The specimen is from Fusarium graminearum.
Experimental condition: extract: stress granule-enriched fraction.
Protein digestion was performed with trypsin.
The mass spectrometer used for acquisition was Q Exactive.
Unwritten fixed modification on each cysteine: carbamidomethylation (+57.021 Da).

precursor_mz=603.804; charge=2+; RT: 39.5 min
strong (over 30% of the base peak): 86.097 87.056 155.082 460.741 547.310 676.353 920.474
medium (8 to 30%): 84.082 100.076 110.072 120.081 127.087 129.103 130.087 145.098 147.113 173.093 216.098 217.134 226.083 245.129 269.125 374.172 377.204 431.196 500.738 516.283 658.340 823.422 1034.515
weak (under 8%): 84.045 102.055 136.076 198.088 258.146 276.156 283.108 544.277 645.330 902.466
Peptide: ATNPFEGITEK (prob. 99%)
Modified residues: none | Backbone bonds with an ion: 8 of 10 | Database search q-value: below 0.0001 | Protein's organism: Gibberella zeae | Residues the ladder does not order: A1-T2, G7-I8
Peaks accounted for: 920.474 is y8 | 87.056 is Imm-N | 460.741 is y8(2+) | 547.310 is y5 | 676.353 is y6 | 86.097 is Imm-L/I | 155.082 is b2-H2O | 145.098 is a2 | 823.422 is y7 | 377.204 is y3 | 129.103 is y1-H2O | 147.113 is y1 | 173.093 is b2 | 269.125 is b3-H2O | 217.134 is PF-CO internal | 84.082 is Imm-K-NH3 | 431.196 is PFEG internal | 120.081 is Imm-F | 1034.515 is y9 | 245.129 is PF internal | 374.172 is PFE internal | 658.340 is y6-H2O | 216.098 is TN internal | 130.087 is y1-NH3 | 198.088 is TN-H2O internal | 544.277 is PFEGI internal | 258.146 is y2-H2O | 902.466 is y8-H2O | 102.055 is Imm-E | 276.156 is y2 | 84.045 is Imm-E-H2O | 645.330 is PFEGIT internal